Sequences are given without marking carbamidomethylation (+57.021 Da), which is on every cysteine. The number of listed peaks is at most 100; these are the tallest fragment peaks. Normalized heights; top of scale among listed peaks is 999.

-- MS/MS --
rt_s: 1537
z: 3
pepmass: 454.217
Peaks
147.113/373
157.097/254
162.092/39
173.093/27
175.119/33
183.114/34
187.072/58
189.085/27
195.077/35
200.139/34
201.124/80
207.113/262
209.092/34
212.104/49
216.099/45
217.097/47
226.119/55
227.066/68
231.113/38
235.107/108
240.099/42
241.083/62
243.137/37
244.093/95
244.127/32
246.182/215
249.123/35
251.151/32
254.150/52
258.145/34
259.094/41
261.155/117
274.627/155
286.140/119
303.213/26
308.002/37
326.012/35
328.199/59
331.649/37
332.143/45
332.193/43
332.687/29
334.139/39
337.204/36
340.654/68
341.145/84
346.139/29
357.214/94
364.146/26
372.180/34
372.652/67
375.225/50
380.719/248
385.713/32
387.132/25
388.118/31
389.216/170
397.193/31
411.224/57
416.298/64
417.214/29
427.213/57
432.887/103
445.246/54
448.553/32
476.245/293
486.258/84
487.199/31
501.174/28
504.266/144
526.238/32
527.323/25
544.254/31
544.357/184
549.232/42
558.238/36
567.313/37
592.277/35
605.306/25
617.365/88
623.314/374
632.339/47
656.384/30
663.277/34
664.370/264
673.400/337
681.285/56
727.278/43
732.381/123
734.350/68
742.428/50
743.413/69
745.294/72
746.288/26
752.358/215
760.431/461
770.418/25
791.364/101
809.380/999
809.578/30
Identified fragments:
y_1+ 147.11
b_2-H2O+ 240.10
b_2-NH3+ 241.08
y_4-NH3++ 244.13
y_2+ 246.18
b_3-CH4SO+ 341.15
y_3-H2O+ 357.21
b_6++ 372.65
y_3+ 375.23
b_3-H2O+ 387.13
b_3-NH3+ 388.12
precursor-CH4SO+++ 432.89
y_4-H2O+ 486.26
b_4-H2O+ 501.17
y_4+ 504.27
b_9-H2O++ 549.23
b_9++ 558.24
b_6-NH3+ 727.28
First choice: QEM(+15.99)NKD(-18.01)LEEVK [0.20]; or QE(-18.01)M(+15.99)NKDLEEVK [0.15]; or anything else [0.65]
These differ only in where the modification sits.
Neutral mass: 1359.629 Da

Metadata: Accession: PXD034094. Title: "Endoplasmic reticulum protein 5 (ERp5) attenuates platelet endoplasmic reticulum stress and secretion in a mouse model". Sample origin: Mus musculus. Experimental condition: genotype: wild type; material: platelet releasate; treatment: thrombin 0.5 U/ml; time: 5 min; sex: male. The peptides come from proteins digested with trypsin. Peptides were fragmented with HCD and the spectra were recorded on Q Exactive HF.